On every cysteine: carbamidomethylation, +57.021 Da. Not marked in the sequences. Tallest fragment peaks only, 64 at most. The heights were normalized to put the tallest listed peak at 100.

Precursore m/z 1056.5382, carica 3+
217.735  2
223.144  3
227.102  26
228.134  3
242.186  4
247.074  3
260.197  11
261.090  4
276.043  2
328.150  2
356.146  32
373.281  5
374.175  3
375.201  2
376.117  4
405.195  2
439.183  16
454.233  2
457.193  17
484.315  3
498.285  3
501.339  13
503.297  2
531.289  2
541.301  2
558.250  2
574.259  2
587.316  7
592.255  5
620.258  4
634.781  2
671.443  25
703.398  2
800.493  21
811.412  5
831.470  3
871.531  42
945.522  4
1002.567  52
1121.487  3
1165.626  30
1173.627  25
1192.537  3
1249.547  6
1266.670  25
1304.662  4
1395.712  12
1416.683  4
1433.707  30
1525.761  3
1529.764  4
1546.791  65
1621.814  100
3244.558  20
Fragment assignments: 227.102: internal-PE, 228.134: internal-NL, 242.186: b2, 247.074: internal-DM, 260.197: y2, 261.090: internal-ME, 356.146: internal-PEE, 373.281: y3, 374.175: internal-MEL, 375.201: internal-FNL, 376.117: internal-DME, 457.193: internal-PEET, 484.315: y4-17, 501.339: y4, 503.297: b4, 587.316: b11^2+, 620.258: internal-PEETY, 671.443: y6, 800.493: y7, 811.412: y14^2+, 831.470: b8, 871.531: y8, 945.522: b9, 1002.567: y9, 1165.626: y10, 1173.627: b11, 1266.670: y11, 1304.662: b12, 1395.712: y12, 1416.683: b13-17, 1433.707: b13, 1529.764: b14-17, 1546.791: b14, 1621.814: y14
Candidate: IKFNLSGANLDMELPEETYMAEGLQIIK, near certain, 99%
Modified residues: none; Mass error: -0.1 ppm; Bond coverage: 18 of 27; From protein: Peptidyl-prolyl cis-trans isomerase (NVIE_012080, A0A060HPH9); Protein positions: 165-192; Species: Nitrososphaera viennensis

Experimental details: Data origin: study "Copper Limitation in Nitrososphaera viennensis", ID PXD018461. Sample: Nitrososphaera viennensis EN76. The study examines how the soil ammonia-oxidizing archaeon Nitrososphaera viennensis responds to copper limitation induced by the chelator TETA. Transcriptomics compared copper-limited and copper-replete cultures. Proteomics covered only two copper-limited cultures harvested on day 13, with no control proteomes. The sample: strain: EN76; material: cells; treatment: copper limitation (TETA chelator); time: 13 days; extract: TRIzol protein extract. Digestion protease: trypsin. Acquisition instrument: Q Exactive Plus. Peaks come from MaxQuant's processed lists, in which most multiply charged fragments are given as 1+.